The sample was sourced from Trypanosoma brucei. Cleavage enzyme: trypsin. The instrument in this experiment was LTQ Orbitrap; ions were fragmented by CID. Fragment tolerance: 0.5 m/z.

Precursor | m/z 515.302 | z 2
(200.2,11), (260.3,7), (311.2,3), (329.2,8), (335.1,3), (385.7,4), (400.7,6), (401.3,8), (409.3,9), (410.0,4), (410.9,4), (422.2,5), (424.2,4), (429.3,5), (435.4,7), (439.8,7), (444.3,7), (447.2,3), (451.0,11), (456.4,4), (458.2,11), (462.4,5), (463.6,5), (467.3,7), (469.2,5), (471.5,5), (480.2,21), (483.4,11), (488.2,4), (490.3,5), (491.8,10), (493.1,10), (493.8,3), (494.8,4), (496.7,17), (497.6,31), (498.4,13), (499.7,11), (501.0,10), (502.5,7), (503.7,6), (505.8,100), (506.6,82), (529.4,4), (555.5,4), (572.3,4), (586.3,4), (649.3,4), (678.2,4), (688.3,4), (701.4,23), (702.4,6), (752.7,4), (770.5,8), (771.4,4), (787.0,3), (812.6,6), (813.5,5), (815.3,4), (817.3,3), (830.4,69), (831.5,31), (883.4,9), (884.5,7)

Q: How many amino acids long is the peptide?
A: The peptide is 9 residues long.

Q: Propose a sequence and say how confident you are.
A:
1. AKEEQALLK | 99%

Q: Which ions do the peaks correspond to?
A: 260.3 -> y2, 444.3 -> y4, 572.3 -> y5, 701.4 -> y6, 830.4 -> y7, 200.2 -> b2, 329.2 -> b3, 458.2 -> b4, 586.3 -> b5, 770.5 -> b7, 883.4 -> b8, 311.2 -> b3-H2O, 505.8 -> p-H2O++, 702.4 -> y6 isotope, 771.4 -> b7 isotope, 831.5 -> y7 isotope

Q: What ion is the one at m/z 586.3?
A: Peak at m/z 586.3, assigned b5: the first 5 residues (AKEEQ), charge 1+.

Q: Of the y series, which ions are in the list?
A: y2, y4, y5, y6 and y7.

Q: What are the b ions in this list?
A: b2, b3, b4, b5, b7 and b8.

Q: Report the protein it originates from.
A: Uncharacterized protein (Tb08.26N11.500, Q581X9), residues 44 to 52.